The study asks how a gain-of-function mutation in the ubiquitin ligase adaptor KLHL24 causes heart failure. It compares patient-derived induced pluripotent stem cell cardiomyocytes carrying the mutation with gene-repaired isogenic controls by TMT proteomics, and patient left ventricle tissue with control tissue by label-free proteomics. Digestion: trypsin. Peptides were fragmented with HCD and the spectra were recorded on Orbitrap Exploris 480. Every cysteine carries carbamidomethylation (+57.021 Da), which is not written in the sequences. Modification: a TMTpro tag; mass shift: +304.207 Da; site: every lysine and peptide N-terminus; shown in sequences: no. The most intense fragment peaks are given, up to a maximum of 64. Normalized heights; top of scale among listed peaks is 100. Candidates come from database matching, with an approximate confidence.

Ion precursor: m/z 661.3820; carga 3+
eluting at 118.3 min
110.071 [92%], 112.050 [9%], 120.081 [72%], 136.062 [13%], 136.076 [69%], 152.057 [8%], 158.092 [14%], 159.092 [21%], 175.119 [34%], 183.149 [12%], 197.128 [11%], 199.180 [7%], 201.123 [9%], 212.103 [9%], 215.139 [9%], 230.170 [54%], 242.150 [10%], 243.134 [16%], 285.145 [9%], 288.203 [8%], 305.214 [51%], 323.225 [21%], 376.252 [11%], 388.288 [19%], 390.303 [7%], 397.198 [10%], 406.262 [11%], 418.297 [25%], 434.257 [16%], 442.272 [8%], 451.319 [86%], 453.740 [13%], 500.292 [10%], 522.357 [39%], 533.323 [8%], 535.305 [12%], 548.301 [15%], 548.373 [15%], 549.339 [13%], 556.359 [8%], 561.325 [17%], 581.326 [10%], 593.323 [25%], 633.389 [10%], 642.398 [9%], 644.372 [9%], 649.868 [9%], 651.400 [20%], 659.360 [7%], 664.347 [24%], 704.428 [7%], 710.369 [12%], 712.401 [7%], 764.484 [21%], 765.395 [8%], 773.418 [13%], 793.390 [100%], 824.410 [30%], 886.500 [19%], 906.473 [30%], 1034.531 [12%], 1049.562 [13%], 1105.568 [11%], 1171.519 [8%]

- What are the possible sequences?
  {"TEEELQAILEAK": "99%"}

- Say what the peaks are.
  451.32 y1, 522.36 y2, 651.40 y3, 764.48 y4, 406.26 b1, 535.31 b2, 664.35 b3, 793.39 b4, 906.47 b5, 1034.53 b6, 1105.57 b7, 633.39 y3-18, 765.40 a4, 305.21 intact tag

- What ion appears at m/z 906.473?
  The signal at m/z 906.473 is annotated b5: the first 5 residues (TEEEL), charge 1+.

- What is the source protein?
  Suppressor of SWI4 1 homolog (PPAN, Q9NQ55), residues 304 to 315.